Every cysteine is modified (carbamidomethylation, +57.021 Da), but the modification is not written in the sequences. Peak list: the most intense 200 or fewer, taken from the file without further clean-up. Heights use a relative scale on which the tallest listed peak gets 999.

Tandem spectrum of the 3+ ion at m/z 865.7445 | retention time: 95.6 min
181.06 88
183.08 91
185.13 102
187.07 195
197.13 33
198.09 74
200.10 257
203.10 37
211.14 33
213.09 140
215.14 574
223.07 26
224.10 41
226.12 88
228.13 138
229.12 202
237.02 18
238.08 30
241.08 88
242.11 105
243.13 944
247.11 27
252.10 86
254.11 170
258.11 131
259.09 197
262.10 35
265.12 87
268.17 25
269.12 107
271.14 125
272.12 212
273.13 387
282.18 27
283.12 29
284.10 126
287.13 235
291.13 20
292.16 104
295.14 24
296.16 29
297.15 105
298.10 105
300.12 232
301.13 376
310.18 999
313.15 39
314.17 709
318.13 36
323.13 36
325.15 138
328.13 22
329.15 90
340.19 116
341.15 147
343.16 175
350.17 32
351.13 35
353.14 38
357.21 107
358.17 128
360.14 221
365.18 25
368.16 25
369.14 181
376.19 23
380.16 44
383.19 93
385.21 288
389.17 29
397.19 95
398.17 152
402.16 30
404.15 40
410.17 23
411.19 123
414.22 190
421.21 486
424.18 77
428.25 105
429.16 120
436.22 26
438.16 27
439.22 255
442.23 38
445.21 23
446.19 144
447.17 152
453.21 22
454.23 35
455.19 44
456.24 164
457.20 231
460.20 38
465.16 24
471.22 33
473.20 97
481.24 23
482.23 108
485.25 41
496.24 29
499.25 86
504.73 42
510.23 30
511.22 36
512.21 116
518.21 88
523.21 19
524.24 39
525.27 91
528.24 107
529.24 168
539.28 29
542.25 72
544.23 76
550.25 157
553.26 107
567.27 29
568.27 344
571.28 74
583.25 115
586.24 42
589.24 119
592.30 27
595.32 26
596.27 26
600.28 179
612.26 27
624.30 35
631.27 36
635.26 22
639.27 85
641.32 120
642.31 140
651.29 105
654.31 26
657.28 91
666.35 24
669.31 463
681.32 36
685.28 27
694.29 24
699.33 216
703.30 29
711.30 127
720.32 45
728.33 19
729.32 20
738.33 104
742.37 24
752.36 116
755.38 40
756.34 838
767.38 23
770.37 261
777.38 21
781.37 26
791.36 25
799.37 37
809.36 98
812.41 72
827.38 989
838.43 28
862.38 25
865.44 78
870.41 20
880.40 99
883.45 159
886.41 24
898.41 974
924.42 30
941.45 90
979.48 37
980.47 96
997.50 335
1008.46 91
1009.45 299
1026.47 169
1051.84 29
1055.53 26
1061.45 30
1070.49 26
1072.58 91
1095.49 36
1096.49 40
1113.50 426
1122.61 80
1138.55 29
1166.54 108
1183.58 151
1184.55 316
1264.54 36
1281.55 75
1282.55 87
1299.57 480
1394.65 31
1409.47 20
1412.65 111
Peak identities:
310.18 y2
439.22 y3
568.27 y4
669.31 y5
756.34 y6
827.38 y7
898.41 y8
1026.47 y9
1113.50 y10
1184.55 y11
1299.57 y12
1412.65 y13
1070.49 y19 2+
243.13 b2
314.17 b3
385.21 b4
456.24 b5
699.33 b7
770.37 b8
883.45 b9
997.50 b10
1183.58 b11
292.16 y2-H2O
421.21 y3-H2O
550.25 y4-H2O
651.29 y5-H2O
738.33 y6-H2O
809.36 y7-H2O
880.40 y8-H2O
1008.46 y9-H2O
1009.45 y9-NH3
504.73 y9-H2O 2+
1095.49 y10-H2O
1281.55 y12-H2O
1282.55 y12-NH3
791.36 y14-NH3 2+
296.16 b3-H2O
567.27 b6-NH3
681.32 b7-H2O
752.36 b8-H2O
979.48 b10-H2O
980.47 b10-NH3
1166.54 b11-NH3
1394.65 b13-NH3
215.14 a2
357.21 a4
428.25 a5
742.37 a8
185.13 AI internal
187.07 DA internal
200.10 AQ internal
228.13 IN internal
229.12 LD internal
241.08 EE-H2O internal
254.11 EAA-H2O internal
259.09 EE internal
269.12 ASQ-H2O internal
271.14 AAQ internal
272.12 EAA internal
273.13 NW-CO internal
287.13 ASQ internal
300.12 STE-H2O internal
301.13 NW internal
318.13 STE internal
343.16 EAAA internal
358.17 ASQA internal
360.14 TEE internal
389.17 ASTE internal
402.16 DASQ internal
414.22 INW internal
447.17 STEE internal
485.25 AINW internal
523.21 TEEY internal
529.24 NWLD internal
1096.49 y10-H2O iso1
Peptide: LEAAAQDAINWLDASQAASTEEYK (confident)
Elemental formula: C112H171N29O42 | Calculated mass: 2594.2136 Da | Cleavages seen: 20 of 23 | Protein: Heat shock protein SSA4 (SSA4, P22202) | Residues: 568-591 | Species: Saccharomyces cerevisiae | Order not fixed by the main ion series: L1-E2, Q6-D7, Y23-K24

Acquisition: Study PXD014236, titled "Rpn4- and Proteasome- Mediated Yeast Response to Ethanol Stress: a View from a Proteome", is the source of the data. The specimen is from Saccharomyces cerevisiae. Baker's yeast strains (wild type, RPN4 deletion, and reduced-proteasome PRE1 promoter mutant) were exposed briefly to ethanol. The proteomes were compared to see how the ubiquitin-proteasome system and Rpn4 shape the ethanol stress response. Conditions of this sample: medium: YPD. Enzymatic digestion was performed using trypsin. Tandem mass spectra were obtained on Q Exactive HF.